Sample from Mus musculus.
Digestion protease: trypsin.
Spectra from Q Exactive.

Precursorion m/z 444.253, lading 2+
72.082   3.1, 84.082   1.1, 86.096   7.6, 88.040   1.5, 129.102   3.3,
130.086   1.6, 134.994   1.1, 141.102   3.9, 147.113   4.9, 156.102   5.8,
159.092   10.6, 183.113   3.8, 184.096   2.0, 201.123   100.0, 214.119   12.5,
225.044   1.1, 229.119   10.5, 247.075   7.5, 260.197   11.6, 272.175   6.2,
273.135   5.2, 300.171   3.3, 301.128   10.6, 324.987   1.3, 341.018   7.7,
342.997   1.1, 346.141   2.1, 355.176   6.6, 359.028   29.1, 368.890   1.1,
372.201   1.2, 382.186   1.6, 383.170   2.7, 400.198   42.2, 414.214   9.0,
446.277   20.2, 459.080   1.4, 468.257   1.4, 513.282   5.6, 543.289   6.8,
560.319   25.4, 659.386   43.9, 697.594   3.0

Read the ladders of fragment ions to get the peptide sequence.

With m/z 444.253 and charge 2+, the precursor has a neutral mass of 886.491 Da.

Here is the y series, read from the C-terminus and starting from water plus a proton (19.018):
y1 147.113: +128.095 = K
y2 260.197: +113.084 = L/I
y3 446.277: +186.080 = W
y4 560.319: +114.042 = N
y5 659.386: +99.067 = V
Delta (MH+ - last y): 228.11 = possibly D + L/I, or E + V, or M + P

Reading, N- to C-terminus: {228.11}VNWLK (unresolved stretches are given as masses). Any L could be I.

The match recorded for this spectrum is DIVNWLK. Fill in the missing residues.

Gap 228.11 -> DI (228.111)
The peptide's calculated mass is 886.491 Da.

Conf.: 99%
Fragment assignments: 201.12 -> a2, 659.39 -> y5, 400.20 -> int(VNW), 560.32 -> y4, 446.28 -> y3, 214.12 -> int(VN), 260.20 -> y2, 301.13 -> int(NW), 159.09 -> immonium W, 229.12 -> b2, 414.21 -> int(NWL), 86.10 -> immonium L/I, 543.29 -> y4-NH3, 272.18 -> int(WL-CO), 513.28 -> int(IVNW), 273.14 -> int(NW-CO), 147.11 -> y1, 129.10 -> y1-H2O, 300.17 -> int(WL), 72.08 -> immonium V, 130.09 -> y1-NH3, 88.04 -> a1, 84.08 -> immonium K-NH3